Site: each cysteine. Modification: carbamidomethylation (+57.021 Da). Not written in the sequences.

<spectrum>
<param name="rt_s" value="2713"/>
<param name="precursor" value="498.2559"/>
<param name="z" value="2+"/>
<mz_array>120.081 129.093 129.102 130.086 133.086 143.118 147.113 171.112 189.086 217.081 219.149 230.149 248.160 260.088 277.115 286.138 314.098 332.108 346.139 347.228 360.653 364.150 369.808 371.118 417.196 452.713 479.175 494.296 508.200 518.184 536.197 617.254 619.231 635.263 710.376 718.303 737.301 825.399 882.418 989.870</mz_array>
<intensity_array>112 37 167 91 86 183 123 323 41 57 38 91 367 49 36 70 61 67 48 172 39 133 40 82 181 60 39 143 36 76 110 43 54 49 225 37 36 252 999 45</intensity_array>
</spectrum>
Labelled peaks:
mz,ion
120.081,imm(F)
129.102,y1-H2O
130.086,y1-NH3
143.118,a2
147.113,y1
171.112,b2
189.086,int SE-CO
217.081,int SE
230.149,y2-H2O
248.160,y2
260.088,int GDS
277.115,int EF
286.138,b3
314.098,int DSE-H2O
332.108,int DSE
346.139,int SEF-H2O
347.228,y3
364.150,int SEF
479.175,int DSEF
494.296,y4
710.376,y6
825.399,y7
882.418,y8
Potential peptides:
1. IGDSEFVTK (confidence 99%)
Modifications: none
Elemental formula: C44H70N10O16
Calculated mass: 994.4971 Da
Explained intensity: 79%
From protein: Apolipoprotein C-I (apoc1, A0A1S3N6L4)
Order not shown by the fragments: S4-E5

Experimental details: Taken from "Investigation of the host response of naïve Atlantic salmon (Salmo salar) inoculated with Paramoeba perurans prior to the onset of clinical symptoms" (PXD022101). Sample: Salmo salar. Experimental condition: material: blood serum. Peptides were produced with trypsin as the protease. MS instrument: Q Exactive | fragmentation: HCD.